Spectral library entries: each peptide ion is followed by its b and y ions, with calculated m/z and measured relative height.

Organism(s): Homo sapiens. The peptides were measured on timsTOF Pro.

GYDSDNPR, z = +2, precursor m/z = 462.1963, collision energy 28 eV
336.119=0.60 b_3 | 386.215=0.57 y_3 | 501.242=0.68 y_4 | 588.274=1.00 y_5
703.301=0.52 y_6

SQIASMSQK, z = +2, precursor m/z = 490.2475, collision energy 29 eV
216.098=0.48 b_2 | 329.182=0.28 b_3 | 362.203=0.23 y_3 | 493.244=0.32 y_4
580.276=0.48 y_5 | 651.313=1.00 y_6 | 705.324=0.21 b_7 | 764.397=0.72 y_7

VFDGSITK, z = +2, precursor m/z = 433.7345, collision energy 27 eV
248.160=0.26 y_2 | 361.245=0.30 y_3 | 448.277=0.46 y_4 | 505.298=0.54 y_5
620.325=1.00 y_6 | 767.393=0.78 y_7

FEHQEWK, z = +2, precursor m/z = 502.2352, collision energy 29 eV
414.177=0.79 b_3 | 542.236=0.69 b_4 | 590.293=0.76 y_4 | 671.278=1.00 b_5
727.352=0.60 y_5

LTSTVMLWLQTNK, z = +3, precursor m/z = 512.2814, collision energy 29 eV
215.139=1.00 b_2 | 490.262=0.58 y_4 | 502.287=0.50 b_5 | 603.346=0.60 y_5
633.328=0.50 b_6 | 746.412=0.31 b_7 | 789.425=0.91 y_6 | 902.509=0.25 y_7
1132.618=0.48 y_9

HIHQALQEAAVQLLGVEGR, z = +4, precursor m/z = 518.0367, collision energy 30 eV
361.183=0.32 y_3 | 372.224=0.19 y_7 2+ | 388.209=0.33 b_3 | 414.727=0.44 b_7 2+
460.251=0.52 y_4 | 479.249=0.46 b_8 2+ | 514.767=1.00 b_9 2+ | 517.273=0.50 y_5
587.305=0.22 b_5 | 630.357=0.41 y_6 | 700.389=0.23 b_6 | 743.441=0.49 y_7
871.500=0.14 y_8 | 957.490=0.23 b_8 | 1028.527=0.10 b_9 | 1099.564=0.29 b_10
1198.633=0.03 b_11